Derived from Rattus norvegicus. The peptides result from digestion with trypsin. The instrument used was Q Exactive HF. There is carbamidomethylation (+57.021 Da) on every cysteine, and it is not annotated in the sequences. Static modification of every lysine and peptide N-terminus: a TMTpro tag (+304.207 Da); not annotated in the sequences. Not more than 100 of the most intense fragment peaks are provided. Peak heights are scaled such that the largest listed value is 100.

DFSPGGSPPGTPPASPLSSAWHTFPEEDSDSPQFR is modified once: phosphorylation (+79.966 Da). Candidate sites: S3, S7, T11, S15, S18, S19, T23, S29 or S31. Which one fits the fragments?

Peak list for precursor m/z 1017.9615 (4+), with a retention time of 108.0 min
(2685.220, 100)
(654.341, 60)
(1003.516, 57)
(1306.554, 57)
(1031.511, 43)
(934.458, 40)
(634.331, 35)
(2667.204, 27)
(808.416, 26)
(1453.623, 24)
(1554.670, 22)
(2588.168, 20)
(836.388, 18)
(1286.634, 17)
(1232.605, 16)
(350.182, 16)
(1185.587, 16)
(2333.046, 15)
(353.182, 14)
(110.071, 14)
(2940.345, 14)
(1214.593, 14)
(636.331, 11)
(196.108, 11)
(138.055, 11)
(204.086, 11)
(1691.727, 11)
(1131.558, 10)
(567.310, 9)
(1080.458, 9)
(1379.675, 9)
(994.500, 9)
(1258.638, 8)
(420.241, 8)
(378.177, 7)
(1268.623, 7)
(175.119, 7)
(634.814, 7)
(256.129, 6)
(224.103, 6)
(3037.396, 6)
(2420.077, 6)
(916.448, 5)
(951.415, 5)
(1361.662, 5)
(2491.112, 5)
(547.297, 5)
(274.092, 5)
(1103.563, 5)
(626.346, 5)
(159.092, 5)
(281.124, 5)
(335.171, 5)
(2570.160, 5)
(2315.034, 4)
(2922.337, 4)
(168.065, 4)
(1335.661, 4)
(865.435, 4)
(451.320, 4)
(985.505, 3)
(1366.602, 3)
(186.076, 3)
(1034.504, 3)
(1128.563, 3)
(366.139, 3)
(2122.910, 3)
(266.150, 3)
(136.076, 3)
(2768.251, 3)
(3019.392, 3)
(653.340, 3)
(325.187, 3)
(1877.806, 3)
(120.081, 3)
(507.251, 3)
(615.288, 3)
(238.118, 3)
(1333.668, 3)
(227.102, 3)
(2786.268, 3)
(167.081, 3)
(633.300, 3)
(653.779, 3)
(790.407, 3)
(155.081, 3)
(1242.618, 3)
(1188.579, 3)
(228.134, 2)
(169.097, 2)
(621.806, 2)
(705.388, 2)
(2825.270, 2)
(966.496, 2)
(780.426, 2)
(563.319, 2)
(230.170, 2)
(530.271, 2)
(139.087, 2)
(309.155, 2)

The site that agrees with b3 at 654.341, b5 at 808.416 and b6 at 865.435 is S7 and not S3. The ions y25 at 2786.268, y27 at 2940.345 and y28 at 3037.396 fit S7 and not T11. Looking at y23 at 2588.168, y24 at 2685.220 and y27 at 2940.345, the match is with S7, not with S15. It is on S7, making the peptide DFSPGGS[+79.9663]PPGTPPASPLSSAWHTFPEEDSDSPQFR.

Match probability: 0.99
Marked peaks: immonium H = 110.07, immonium F = 120.08, int. PG = 155.08, immonium W = 159.09, int. PA = 169.10, y1 = 175.12, int. PE = 227.10, int. PGT-H2O = 238.12, int. PGT = 256.13, int. PPA = 266.15, y5-NH3 2+ = 309.16, int. PPGT = 353.18, b1 = 420.24, y4-NH3 = 530.27, y4 = 547.30, int. PPASPL = 563.32, b2 = 567.31, a3 = 626.35, y5 = 634.33, b3-H2O = 636.33, y11 2+ = 653.78, b3 = 654.34, a5 = 780.43, b5-H2O = 790.41, b5 = 808.42, y7 = 836.39, b6 = 865.44, b7-H3PO4 = 934.46, y8 = 951.42, b8-H3PO4 = 1031.51, y9 = 1080.46, b9-H3PO4 = 1128.56, b10-H3PO4 = 1185.59, b11-H3PO4 = 1286.63, y11 = 1306.55, b11-H2O = 1366.60, y12 = 1453.62, y13 = 1554.67, y14 = 1691.73, y15 = 1877.81, y18 = 2122.91, y20-H2O = 2315.03, y20 = 2333.05, y21 = 2420.08, y22 = 2491.11, y23-H2O = 2570.16, y23 = 2588.17, y24-H2O = 2667.20, y24 = 2685.22, y25-H2O = 2768.25, y25 = 2786.27, y26-H2O = 2825.27, y27-H2O = 2922.34, y27 = 2940.35, y28-H2O = 3019.39, y28 = 3037.40